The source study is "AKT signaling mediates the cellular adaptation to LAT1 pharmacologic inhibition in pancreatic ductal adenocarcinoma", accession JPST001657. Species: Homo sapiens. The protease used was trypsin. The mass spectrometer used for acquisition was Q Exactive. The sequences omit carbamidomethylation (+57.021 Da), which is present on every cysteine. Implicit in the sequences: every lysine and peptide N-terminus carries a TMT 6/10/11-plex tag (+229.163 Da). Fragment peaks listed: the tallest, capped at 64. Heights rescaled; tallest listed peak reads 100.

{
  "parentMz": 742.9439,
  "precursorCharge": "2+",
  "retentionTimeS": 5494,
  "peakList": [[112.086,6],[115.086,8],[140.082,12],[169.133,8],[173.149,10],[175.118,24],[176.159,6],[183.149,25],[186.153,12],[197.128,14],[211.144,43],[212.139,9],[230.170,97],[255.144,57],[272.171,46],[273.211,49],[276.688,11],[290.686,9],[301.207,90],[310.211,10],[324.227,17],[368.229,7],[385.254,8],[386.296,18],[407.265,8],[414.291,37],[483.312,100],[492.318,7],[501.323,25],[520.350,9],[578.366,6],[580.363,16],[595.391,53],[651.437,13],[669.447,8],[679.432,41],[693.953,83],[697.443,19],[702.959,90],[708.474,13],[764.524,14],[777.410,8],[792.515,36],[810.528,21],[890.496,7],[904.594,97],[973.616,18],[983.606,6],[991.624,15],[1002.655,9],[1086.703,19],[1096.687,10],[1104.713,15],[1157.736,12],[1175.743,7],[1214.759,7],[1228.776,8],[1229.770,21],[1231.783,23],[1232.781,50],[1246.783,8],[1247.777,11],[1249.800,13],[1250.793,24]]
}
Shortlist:
#1 ALS(+79.97)PVIPLIPR 99%
PTMs: phosphorylation on S3
Chemical formula: C64[13C]4H119N15[15N]O18P
Mass error: +0.1 ppm
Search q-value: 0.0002
Protein's organism: Homo sapiens
Precursor neutral mass: 1483.873 Da
Identified fragments: 112.086 (imm R-NH3), 169.133 (PV-CO internal), 175.118 (y1), 183.149 (IP-CO internal), 197.128 (PV internal), 211.144 (IP internal), 230.170 (tag ion), 255.144 (y2-NH3), 272.171 (y2), 273.211 (a1), 301.207 (b1), 310.211 (PVI internal), 324.227 (IPL internal), 368.229 (y3-NH3), 385.254 (y3), 386.296 (a2), 407.265 (PVIP internal), 414.291 (b2), 483.312 (b3-H3PO4), 520.350 (PVIPL internal), 578.366 (y5-NH3), 580.363 (b4-H3PO4), 595.391 (y5), 679.432 (b5-H3PO4), 693.953 (prec-H3PO4++), 708.474 (y6), 777.410 (b5), 792.515 (b6-H3PO4), 890.496 (b6), 904.594 (y8), 973.616 (y9-H3PO4), 1002.655 (b8-H3PO4), 1086.703 (y10-H3PO4)